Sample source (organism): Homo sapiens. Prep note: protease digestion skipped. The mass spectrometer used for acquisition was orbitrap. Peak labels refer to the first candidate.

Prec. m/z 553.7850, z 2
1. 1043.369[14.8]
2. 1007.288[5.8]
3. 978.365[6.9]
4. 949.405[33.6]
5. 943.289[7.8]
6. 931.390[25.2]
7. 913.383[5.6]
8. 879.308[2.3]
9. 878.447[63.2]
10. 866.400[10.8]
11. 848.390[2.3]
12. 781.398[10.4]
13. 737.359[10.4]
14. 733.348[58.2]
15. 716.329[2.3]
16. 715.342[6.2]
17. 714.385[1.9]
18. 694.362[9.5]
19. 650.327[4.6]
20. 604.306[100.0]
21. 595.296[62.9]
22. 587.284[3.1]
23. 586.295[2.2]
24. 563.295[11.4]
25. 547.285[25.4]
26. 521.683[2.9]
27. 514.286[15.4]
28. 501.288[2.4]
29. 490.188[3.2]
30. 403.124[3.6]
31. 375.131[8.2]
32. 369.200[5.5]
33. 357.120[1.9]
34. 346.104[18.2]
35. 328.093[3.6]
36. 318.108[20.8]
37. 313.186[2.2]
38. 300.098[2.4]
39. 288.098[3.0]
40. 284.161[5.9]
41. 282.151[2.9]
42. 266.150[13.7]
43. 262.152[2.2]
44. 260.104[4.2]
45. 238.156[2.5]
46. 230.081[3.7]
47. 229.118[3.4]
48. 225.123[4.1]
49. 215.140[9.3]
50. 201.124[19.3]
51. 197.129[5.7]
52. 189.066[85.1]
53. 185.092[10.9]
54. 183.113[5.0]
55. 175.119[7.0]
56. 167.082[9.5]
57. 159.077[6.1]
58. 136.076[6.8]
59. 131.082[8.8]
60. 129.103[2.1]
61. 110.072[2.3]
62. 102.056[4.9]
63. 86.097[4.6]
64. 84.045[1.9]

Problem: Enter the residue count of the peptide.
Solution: The peptide has 10 residues.

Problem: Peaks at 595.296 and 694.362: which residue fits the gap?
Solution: A gap of 99.066 fits valine (V), residue mass 99.068.

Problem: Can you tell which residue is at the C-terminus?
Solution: R, arginine.

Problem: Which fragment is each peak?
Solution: y1 +R = 175.119; y3 +HG = 369.200; y5 +PE = 595.296; y6 +V = 694.362; y7 +S = 781.398; y8 +P = 878.447; b2 +EV = 229.118; a1 = 102.056; a2 = 201.124; internal-VPS-H2O = 266.150; internal-VPS = 284.161; imm(E-H2O) = 84.045; imm(H) = 110.072

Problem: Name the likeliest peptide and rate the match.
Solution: EVPSVPEHGR (very strong)

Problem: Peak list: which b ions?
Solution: b2.

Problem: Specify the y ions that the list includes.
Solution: y1, y3, y5, y6, y7 and y8.

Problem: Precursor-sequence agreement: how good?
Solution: Since the calculated m/z is 553.7831, the error works out to +3.5 ppm.

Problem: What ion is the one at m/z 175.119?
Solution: The peak at m/z 175.119 is y1: the last residue (R), charge 1+.